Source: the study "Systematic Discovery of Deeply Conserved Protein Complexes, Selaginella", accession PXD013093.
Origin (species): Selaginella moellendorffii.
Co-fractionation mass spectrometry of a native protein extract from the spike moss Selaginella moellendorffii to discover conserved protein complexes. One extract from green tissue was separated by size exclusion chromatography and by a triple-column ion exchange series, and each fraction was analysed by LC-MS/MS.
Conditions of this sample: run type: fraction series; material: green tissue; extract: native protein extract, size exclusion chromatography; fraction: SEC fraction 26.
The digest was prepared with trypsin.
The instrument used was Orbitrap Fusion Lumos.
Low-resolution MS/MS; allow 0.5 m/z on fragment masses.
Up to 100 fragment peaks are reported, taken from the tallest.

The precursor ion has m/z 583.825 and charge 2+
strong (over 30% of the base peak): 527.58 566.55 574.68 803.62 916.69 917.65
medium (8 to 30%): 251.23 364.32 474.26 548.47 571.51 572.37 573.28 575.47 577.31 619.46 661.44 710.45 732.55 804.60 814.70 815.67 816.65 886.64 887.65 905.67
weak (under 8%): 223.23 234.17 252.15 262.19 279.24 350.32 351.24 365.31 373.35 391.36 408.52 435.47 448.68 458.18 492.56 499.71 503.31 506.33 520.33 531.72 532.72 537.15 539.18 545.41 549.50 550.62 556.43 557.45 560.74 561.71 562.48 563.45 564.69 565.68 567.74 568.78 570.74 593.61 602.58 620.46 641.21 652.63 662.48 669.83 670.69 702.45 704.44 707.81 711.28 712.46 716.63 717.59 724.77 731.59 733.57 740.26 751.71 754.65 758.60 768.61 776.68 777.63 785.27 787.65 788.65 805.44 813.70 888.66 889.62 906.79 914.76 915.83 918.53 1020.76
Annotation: y(2) +DK (262.19), y(3) +E (391.36), y(4) +D (506.33), y(5) +L (619.46), y(6) +L (732.55), y(7) +A (803.62), y(8) +L (916.69), y(9)^2 +H (527.58), b(2) +LH (251.23), b(3) +L (364.32), b(4) +A (435.47), b(5) +L (548.47), b(6) +L (661.44), b(7) +D (776.68), b(8) +E (905.67), b(9) +D (1020.76), b(7)-18 (758.60), a(2) (223.23), precursor-18^2 (574.68), b(3) isotope (365.31), b(5) isotope (549.50), y(5) isotope (620.46), b(6) isotope (662.48), y(6) isotope (733.57), b(7) isotope (777.63), y(7) isotope (804.60), b(8) isotope (906.79), y(8) isotope (917.65)
ID: LHLALLDEDK
Confidence: 0.99
Close rivals: none found
Mods: none
Molecular formula: C52H87N13O17
Monoisotopic mass: 1165.6343 Da
Explained intensity: 49%
Stretches of unproven order: none